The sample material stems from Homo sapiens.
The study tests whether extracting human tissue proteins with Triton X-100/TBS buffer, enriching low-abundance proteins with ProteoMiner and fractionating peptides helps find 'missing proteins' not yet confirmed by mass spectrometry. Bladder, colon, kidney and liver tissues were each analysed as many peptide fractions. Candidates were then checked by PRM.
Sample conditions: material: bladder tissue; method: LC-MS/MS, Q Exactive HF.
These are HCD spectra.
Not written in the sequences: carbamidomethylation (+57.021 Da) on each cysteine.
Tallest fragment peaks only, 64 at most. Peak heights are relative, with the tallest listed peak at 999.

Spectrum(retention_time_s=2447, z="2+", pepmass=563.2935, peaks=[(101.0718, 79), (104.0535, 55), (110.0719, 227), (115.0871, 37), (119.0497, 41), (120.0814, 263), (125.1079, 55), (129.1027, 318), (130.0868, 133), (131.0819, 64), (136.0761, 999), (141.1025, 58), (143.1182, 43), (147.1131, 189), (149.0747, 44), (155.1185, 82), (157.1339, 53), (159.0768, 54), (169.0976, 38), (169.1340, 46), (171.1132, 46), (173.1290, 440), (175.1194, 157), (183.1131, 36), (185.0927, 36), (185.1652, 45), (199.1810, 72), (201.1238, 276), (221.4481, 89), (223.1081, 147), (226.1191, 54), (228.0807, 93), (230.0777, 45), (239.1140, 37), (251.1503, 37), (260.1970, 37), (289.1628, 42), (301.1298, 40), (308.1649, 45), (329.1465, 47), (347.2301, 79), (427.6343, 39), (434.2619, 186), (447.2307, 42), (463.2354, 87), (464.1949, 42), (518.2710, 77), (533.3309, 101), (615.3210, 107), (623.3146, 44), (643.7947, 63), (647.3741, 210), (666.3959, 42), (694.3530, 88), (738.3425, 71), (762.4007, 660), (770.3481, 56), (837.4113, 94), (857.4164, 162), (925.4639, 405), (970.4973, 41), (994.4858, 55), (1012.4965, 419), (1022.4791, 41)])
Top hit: LSYN(+0.98)NVSSLK
Reliability: near certain, 98%
Modifications: deamidation on N4
Molecular formula: C49H80N12O18
Theoretical neutral mass: 1124.5714 Da
Protein: Acyl-coenzyme A thioesterase 11 (ACOT11, Q8WXI4)
Species: Homo sapiens
Order taken from the database: none
Annotation: {"136.0761": "immonium Y", "762.4007": "y7", "173.1290": "a2", "1012.4965": "y9", "925.4639": "y8", "129.1027": "y1-H2O", "201.1238": "b2", "647.3741": "y6", "147.1131": "y1", "434.2619": "y4", "130.0868": "y1-NH3", "533.3309": "y5", "463.2354": "y8++", "347.2301": "y3", "994.4858": "y9-H2O", "329.1465": "int(N(+0.98)NV)", "230.0777": "int(N(+0.98)N)", "260.1970": "y2", "183.1131": "b2-H2O"}